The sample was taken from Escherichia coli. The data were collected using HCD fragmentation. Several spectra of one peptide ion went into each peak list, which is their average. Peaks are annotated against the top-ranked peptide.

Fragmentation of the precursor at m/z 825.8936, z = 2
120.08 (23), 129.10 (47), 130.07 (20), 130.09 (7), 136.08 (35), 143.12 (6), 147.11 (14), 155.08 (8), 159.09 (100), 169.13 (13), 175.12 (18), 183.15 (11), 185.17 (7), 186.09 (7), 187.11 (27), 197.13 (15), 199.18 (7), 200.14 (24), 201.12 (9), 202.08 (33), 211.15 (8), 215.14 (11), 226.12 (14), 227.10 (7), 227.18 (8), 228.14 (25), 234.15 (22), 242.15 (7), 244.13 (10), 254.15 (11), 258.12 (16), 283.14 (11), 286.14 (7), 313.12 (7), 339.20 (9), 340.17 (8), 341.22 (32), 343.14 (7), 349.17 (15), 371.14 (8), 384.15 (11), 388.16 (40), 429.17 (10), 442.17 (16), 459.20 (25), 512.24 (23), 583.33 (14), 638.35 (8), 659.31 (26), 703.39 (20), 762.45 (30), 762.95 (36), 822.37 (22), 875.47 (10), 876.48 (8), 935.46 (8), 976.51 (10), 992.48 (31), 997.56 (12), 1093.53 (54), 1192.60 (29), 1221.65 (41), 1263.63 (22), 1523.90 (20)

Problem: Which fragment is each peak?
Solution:
m/z 147.11: y1+
m/z 234.15: y2+
m/z 349.17: y3+
m/z 512.24: y4+
m/z 822.37: y6+
m/z 935.46: y7+
m/z 1093.53: y9+
m/z 1192.60: y10+
m/z 1263.63: y11+
m/z 202.08: b2+
m/z 388.16: b3+
m/z 459.20: b4+
m/z 129.10: y1-H2O+
m/z 130.09: y1-NH3+
m/z 371.14: b3-NH3+
m/z 442.17: b4-NH3+
m/z 201.12: internal VT
m/z 258.12: internal WA
m/z 120.08: immonium F
m/z 136.08: immonium Y
m/z 159.09: immonium W

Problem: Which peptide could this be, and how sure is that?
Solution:
#1 SNWAVTGLYFYDSK	99%

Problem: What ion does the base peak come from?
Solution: The peak at m/z 159.09 belongs to immonium W, i.e. the immonium ion of tryptophan.

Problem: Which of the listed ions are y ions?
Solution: y1, y2, y3, y4, y6, y7, y9, y10 and y11.

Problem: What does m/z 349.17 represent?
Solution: m/z 349.17 represents y3+, namely the last 3 residues (DSK), charge 1+.